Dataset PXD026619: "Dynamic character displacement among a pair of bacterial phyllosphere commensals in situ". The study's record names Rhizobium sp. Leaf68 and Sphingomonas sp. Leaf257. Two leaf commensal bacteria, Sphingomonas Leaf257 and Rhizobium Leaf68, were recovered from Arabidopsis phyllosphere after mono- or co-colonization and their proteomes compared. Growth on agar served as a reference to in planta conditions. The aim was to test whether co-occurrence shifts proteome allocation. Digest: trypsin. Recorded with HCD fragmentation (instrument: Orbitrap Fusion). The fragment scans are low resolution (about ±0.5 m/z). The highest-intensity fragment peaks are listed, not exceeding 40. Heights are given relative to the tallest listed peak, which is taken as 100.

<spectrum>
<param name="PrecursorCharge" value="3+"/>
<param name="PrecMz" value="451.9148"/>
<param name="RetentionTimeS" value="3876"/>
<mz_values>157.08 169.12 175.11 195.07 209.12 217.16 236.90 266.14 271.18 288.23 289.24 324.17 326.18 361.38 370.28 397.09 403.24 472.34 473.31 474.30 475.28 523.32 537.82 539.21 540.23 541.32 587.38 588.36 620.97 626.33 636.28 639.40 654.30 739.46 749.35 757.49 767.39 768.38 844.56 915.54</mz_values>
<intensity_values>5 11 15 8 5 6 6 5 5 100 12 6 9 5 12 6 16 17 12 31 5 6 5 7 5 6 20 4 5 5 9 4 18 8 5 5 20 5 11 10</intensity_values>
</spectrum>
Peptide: IMGHASGLLADLR - firm
Monoisotopic mass: 1352.7235 Da; Precursor error: -0.7 ppm; Share of listed intensity explained: 68%; Measured neutral mass: 1352.723 Da; Residues the ladder does not order: M2-H4
What each peak is: 157.08 is y1-H2O+; 175.11 is y1+; 217.16 is a2+; 271.18 is y2-NH3+; 288.23 is y2+; 370.28 is y7-H2O++; 403.24 is y3+; 474.30 is y4+; 475.28 is y4+ iso1; 587.38 is y5+; 588.36 is y5+ iso1; 620.97 is y12++; 636.28 is b7-H2O+; 654.30 is b7+; 749.35 is b8-H2O+; 757.49 is y7+; 767.39 is b8+; 768.38 is b8+ iso1; 844.56 is y8+; 915.54 is y9+